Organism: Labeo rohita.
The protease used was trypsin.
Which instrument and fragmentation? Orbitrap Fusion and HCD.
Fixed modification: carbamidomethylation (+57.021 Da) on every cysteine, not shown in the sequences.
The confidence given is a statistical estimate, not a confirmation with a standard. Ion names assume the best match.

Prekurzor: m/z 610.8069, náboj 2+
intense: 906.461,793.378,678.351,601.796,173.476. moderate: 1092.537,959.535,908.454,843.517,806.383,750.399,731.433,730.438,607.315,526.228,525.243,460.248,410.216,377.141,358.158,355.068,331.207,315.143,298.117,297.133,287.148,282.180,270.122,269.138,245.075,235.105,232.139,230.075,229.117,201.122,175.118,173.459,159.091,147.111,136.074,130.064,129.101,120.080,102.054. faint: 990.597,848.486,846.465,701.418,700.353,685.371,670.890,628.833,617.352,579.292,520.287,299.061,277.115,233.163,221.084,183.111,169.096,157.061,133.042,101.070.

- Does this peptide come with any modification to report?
  No, none.

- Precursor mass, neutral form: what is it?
  It comes to 1219.599 Da, via (m/z − 1.00728) × 2.

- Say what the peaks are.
  101.070 (a1) | 102.054 (imm. E) | 120.080 (imm. F) | 159.091 (imm. W) | 175.118 (y1) | 201.122 (int LD-CO) | 229.117 (int LD) | 232.139 (y2) | 277.115 (int FE) | 287.148 (a2) | 297.133 (b2-H2O) | 298.117 (b2-NH3) | 315.143 (b2) | 331.207 (y3) | 410.216 (b3-H2O) | 460.248 (y4) | 525.243 (b4-H2O) | 526.228 (b4-NH3) | 601.796 (precursor-H2O^2) | 607.315 (y5) | 678.351 (y6) | 793.378 (y7) | 906.461 (y8) | 1092.537 (y9)

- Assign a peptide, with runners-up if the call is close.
  QWLDAFEVGR
Probability correct: 0.99
Alternatives: none found

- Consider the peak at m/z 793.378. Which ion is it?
  m/z 793.378 is labelled y7, which refers to the last 7 residues (DAFEVGR), charge 1+.

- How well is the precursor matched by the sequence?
  +0.6 ppm, based on a calculated m/z of 610.8066.

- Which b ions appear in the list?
  b2.